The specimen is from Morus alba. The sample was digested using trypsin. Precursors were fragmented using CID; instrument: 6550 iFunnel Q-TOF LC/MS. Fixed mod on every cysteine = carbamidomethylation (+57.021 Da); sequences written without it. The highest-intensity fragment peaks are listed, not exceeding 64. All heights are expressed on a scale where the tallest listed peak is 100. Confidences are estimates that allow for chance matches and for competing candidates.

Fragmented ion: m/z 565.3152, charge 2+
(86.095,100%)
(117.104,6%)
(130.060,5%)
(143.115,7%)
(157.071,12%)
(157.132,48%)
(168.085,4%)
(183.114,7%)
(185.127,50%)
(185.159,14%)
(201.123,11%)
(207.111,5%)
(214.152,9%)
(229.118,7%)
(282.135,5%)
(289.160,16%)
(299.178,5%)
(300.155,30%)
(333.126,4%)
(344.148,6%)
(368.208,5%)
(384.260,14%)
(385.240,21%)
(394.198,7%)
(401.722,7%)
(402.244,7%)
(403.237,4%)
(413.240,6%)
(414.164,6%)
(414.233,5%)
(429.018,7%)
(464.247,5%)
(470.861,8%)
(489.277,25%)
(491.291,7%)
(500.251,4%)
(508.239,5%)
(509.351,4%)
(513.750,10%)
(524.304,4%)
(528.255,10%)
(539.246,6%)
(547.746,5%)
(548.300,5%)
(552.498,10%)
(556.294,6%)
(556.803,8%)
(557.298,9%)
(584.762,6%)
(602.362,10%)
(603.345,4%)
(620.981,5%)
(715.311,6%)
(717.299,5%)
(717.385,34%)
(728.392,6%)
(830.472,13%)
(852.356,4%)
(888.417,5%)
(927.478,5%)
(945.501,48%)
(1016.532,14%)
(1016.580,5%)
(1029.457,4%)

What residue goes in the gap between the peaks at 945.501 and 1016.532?
The gap amounts to 71.031; the matching residue is alanine (A) at residue mass 71.037.

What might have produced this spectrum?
{"LADLDLSLNR": 0.99}

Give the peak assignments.
289.160 y2, 402.244 y3, 489.277 y4, 602.362 y5, 717.385 y6, 830.472 y7, 945.501 y8, 1016.532 y9, 185.127 b2, 300.155 b3, 413.240 b4, 728.392 b7, 927.478 y8-H2O, 464.247 y8-H2O^2, 500.251 y9-NH3^2, 157.132 a2, 556.803 prec-NH3^2, 183.114 internal LS-H2O, 201.123 internal LS, 229.118 internal DL, 86.095 immonium L/I

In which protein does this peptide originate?
DNA-damage-repair/toleration protein (L484_007962, W9R010, Morus notabilis), residues 230 to 239.

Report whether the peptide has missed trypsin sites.
It has none.